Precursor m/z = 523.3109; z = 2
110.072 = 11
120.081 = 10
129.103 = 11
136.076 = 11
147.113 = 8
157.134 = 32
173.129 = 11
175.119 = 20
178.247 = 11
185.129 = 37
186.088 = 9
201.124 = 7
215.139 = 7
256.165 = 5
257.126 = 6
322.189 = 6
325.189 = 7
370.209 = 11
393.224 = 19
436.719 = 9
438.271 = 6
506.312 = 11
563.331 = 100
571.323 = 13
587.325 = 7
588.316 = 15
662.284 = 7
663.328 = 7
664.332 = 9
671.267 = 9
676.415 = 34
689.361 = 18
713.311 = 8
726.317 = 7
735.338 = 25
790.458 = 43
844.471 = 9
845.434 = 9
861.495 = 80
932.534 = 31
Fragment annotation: 120.081 (F immonium), 157.134 (a2+), 175.119 (y1+), 185.129 (b2+), 186.088 (int AN), 256.165 (b3+), 257.126 (int AAN), 322.189 (y2+), 370.209 (b4+), 393.224 (y3+), 506.312 (y4+), 563.331 (y5+), 676.415 (y6+), 790.458 (y7+), 844.471 (y8-NH3+), 861.495 (y8+), 932.534 (y9+)
Possible identities:
  LAANLGIAFR, 0.99
Modifications: none
Elemental formula: C48H80N14O12
Calculated monoisotopic mass: 1044.6080 Da
Error: -0.7 ppm
Backbone bonds with an ion: 9 of 9
Order taken from the database: none

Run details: The specimen is from Moorella thermoacetica ATCC 39073. Experimental condition: strain: ATCC 39073. Proteins were proteolysed with trypsin. Peptides were fragmented with HCD and the spectra were recorded on Orbitrap Fusion Lumos.